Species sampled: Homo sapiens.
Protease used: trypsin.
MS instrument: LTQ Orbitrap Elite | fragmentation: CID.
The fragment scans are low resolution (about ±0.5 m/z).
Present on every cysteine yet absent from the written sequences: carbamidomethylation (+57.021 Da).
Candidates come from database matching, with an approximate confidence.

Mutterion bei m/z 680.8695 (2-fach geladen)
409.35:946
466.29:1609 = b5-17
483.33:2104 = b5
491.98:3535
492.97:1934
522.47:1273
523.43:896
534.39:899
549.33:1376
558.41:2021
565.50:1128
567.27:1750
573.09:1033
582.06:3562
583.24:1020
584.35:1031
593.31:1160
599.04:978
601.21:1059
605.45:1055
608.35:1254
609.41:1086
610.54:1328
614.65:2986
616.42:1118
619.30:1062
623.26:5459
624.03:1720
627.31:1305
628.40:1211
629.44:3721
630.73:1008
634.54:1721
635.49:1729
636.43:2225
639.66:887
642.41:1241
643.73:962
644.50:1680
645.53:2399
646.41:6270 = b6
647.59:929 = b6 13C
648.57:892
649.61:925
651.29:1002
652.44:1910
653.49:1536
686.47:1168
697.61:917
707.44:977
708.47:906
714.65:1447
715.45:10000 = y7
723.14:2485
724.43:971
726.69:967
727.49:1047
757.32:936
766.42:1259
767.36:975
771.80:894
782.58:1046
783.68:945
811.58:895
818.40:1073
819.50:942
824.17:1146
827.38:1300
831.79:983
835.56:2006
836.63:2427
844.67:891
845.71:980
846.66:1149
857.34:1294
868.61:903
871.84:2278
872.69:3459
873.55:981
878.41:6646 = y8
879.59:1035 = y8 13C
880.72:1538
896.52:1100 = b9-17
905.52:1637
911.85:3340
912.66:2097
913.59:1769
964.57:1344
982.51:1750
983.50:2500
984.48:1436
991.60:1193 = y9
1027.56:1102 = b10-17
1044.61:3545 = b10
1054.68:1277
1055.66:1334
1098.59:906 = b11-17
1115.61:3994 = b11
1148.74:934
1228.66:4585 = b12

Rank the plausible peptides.
  AIANLYGPLMALN 99%

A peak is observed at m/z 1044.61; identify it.
The ion observed at m/z 1044.61 is b10. It represents the first 10 residues (AIANLYGPLM), charge 1+.

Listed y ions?
y7, y8 and y9.

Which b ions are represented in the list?
b5, b6, b10, b11 and b12.